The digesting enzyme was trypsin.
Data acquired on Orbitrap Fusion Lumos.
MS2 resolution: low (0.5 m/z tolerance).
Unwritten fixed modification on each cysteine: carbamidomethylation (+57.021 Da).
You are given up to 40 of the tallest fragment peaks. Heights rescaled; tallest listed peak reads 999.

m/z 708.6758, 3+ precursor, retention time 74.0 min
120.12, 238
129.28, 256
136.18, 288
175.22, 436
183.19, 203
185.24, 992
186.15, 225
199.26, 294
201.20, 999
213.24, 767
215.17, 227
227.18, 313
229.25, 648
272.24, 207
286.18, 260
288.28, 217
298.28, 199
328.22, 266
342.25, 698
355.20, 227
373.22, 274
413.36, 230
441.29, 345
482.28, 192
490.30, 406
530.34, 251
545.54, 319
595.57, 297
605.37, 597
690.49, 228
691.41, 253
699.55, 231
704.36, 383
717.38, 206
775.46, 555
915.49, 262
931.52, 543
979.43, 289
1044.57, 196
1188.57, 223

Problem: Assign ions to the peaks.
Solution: 175.22 y1; 185.24 a2; 213.24 b2; 288.28 y2; 342.25 b3; 413.36 a4; 441.29 b4; 490.30 y4; 605.37 y5; 704.36 y6; 775.46 y7; 979.43 y9; 1044.57 b10

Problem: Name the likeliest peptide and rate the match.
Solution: IVEVLGDNM[Oxidation]GTGM[Oxidation]AVDMALR (secure, 99%)